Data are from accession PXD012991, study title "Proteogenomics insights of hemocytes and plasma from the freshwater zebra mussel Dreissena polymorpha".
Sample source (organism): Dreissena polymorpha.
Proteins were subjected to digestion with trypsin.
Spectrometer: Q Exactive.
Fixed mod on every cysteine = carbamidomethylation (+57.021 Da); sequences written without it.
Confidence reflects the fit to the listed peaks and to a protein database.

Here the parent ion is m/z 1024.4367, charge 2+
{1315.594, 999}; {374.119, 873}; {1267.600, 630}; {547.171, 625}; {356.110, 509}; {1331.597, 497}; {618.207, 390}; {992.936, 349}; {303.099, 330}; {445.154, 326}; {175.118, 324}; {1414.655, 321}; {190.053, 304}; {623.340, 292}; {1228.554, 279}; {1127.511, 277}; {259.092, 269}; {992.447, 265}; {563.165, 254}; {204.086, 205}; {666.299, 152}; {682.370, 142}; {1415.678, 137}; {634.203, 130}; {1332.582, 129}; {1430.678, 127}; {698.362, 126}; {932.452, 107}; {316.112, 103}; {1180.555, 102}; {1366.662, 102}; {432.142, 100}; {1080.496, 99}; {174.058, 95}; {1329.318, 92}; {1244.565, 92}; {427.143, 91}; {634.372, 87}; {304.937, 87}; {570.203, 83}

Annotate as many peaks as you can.
175.118 y1 +R, 698.362 y5, 1244.565 y10, 1331.597 y11 +S, 666.299 y11(2+), 1430.678 y12 +V, 174.058 b1 +(ac)-M, 303.099 b2 +E, 432.142 b3 +E, 547.171 b4 +D, 618.207 b5 +A, 1180.555 y10-CH4SO, 1366.662 y12-CH4SO, 316.112 int(EDA), 356.110 int(EED-H2O), 374.119 int(EED), 445.154 int(EEDA)

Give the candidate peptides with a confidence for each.
(ac)-MEEDAVSTSNEDKTM(ox)FR
Confidence: 0.95

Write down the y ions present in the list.
y1, y5, y10, y11 and y12.

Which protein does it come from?
LIM zinc-binding domain-containing protein (DPMN_012012, A0A9D4N4R2), residues 1 to 17.

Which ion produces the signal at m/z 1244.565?
m/z 1244.565: y10, the last 10 residues (TSNEDKTMFR), charge 1+.

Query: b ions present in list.
b1, b2, b3, b4 and b5.